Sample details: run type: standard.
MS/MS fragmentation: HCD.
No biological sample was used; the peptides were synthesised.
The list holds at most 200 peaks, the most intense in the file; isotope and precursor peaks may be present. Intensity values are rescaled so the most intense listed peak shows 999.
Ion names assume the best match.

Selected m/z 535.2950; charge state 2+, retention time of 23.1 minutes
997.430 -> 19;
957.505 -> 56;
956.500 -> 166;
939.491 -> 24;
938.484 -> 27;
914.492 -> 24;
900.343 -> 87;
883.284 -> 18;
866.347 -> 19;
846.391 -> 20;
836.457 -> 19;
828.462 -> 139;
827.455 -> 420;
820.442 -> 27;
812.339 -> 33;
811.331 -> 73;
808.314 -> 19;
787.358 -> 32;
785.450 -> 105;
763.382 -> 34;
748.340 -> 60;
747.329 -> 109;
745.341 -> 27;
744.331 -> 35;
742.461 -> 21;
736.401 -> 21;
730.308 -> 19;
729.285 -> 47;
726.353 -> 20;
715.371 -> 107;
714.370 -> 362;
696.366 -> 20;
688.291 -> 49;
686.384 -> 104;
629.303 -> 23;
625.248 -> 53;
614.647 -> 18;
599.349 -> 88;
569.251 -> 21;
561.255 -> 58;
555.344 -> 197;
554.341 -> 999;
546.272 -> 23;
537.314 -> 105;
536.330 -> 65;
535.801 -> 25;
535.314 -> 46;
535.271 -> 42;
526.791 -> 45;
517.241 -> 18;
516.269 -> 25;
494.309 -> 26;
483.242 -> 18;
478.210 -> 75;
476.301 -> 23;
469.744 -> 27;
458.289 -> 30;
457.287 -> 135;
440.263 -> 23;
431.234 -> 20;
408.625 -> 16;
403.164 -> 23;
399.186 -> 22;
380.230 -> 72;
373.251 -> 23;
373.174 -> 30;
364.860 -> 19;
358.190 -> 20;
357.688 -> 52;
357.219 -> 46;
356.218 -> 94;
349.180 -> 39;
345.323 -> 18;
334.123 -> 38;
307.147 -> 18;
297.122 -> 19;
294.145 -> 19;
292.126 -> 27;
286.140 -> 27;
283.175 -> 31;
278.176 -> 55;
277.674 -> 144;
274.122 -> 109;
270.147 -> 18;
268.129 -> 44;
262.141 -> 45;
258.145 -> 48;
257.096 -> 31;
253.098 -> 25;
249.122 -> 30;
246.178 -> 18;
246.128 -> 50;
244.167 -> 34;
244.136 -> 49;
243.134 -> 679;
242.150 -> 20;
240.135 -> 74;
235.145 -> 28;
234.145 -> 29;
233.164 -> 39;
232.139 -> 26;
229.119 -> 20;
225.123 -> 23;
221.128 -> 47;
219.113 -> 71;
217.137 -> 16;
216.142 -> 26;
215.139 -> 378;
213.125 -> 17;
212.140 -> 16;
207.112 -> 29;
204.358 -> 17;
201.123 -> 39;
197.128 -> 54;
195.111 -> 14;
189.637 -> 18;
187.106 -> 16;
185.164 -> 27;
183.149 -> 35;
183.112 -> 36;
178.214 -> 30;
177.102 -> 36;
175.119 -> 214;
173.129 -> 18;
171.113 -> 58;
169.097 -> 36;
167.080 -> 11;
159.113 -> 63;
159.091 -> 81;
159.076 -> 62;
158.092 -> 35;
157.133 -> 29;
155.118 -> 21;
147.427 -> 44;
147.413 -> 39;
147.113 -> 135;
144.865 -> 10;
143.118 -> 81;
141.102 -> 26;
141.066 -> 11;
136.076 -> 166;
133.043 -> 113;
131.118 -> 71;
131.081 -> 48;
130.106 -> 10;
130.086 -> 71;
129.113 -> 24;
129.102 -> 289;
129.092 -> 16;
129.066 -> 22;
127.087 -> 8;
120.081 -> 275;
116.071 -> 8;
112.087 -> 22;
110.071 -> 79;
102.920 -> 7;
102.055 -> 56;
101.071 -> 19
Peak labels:
y5	554.34
b2	243.13
y7	827.46
a2	215.14
y6	714.37
y1	175.12
y5 isotope	555.34
y8	956.50
y5++	277.67
y7 isotope	828.46
y4	457.29
immonium C(cam)	133.04
int LC[Carbamidomethyl]	274.12
y6 isotope	715.37
y5-NH3	537.31
b3	356.22
int PPGK	380.23
immonium E	102.06
y8 isotope	957.51
y5++ isotope	278.18
y6++	357.69
int LC[Carbamidomethyl]-CO	246.13
b2 isotope	244.14
b3 isotope	357.22
y6-NH3++	349.18
y1-NH3	158.09
int PGK	283.18
y4 isotope	458.29
y8-H2O++	469.74
y8-H2O	938.48
a2 isotope	216.14
y8-H2O isotope	939.49
immonium R	129.11
y4-NH3	440.26
int ELC[Carbamidomethyl]	403.16
b2-H2O	225.12
immonium R-NH3	112.09
y6++ isotope	358.19
int PP	195.11
First choice: IELC[Carbamidomethyl]PPGKR
Est. probability: 0.99
Other candidates: none in contention
Modified residues: carbamidomethylation on C4
Monoisotopic mass: 1068.5750 Da
Error: +0.4 ppm
Matched intensity: 51%
Backbone bonds with an ion: 6 of 8
Observed mass: 1068.575 Da
Stretches of unproven order: P6-K8